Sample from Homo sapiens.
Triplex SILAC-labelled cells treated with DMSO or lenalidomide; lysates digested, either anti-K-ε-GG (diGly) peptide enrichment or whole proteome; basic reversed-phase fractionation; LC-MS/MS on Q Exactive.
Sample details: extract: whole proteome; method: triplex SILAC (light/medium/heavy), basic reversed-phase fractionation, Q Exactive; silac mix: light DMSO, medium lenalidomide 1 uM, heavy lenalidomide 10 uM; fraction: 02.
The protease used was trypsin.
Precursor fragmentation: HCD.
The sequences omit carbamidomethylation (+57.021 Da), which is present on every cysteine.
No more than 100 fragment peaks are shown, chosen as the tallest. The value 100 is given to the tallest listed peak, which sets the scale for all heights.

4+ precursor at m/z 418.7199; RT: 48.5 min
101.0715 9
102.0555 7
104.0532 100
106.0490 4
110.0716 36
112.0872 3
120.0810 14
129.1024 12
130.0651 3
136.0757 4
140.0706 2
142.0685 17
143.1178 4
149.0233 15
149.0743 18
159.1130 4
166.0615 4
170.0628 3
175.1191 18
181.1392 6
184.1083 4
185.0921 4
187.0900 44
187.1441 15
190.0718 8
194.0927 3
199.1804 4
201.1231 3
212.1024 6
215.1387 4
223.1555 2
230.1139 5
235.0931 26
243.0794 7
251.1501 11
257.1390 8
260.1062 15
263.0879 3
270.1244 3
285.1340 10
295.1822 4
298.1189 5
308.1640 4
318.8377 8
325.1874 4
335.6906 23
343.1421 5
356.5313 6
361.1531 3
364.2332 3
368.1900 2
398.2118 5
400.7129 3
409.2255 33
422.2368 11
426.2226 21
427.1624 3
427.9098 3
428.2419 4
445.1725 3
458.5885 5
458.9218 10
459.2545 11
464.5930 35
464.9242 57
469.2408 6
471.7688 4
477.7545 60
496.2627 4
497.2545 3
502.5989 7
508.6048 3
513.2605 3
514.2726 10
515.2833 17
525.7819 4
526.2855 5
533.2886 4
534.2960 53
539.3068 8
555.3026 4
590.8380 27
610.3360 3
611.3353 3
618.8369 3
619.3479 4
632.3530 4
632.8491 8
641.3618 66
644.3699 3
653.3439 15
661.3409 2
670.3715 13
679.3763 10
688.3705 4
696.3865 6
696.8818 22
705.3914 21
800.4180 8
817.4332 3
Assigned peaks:
y1 +R: 175.12
y5: 670.37
y5^2+: 335.69
y6^2+ +F: 409.23
y7^2+ +H: 477.75
y7^3+: 318.84
y8^2+ +L: 534.30
y8^3+: 356.53
y9^2+ +I: 590.84
y10^2+ +T: 641.36
y10^3+: 427.91
y11^2+ +Q: 705.39
y12^3+ +M: 514.27
b2 +MM: 263.09
y5-NH3: 653.34
y6-NH3: 800.42
y6-NH3^2+: 400.71
y7-NH3^2+: 469.24
y8-NH3^2+: 525.78
y10-H2O^2+: 632.35
y10-NH3^2+: 632.85
y11-H2O^2+: 696.39
y11-NH3^2+: 696.88
a2: 235.09
internal TI-CO: 187.14
internal QT-H2O: 212.10
internal TI: 215.14
internal LH-CO: 223.16
internal QT: 230.11
internal LH: 251.15
internal HF-CO: 257.14
internal MQ: 260.11
internal HF: 285.13
internal MQT-H2O: 343.14
internal MQT: 361.15
internal ILH: 364.23
internal PQNR: 496.26
Imm-Q: 101.07
Imm-M: 104.05
Imm-H: 110.07
Imm-R-NH3: 112.09
Imm-F: 120.08
y10^3+ isotope: 428.24
y8-NH3^2+ isotope: 526.29
Peptide: MMQTILHFPQNRR
How sure: confident, 99%
PTMs: none
Precursor mass error: +0.5 ppm
Explained intensity: 61%
Bonds covered: 9 of 12
From protein: Nucleolar pre-ribosomal-associated protein 1 (URB1, O60287)
Position in protein: 1602-1614
Taxon: Homo sapiens
Neutral mass: 1670.850 Da
Residues the ladder does not order: P9-R12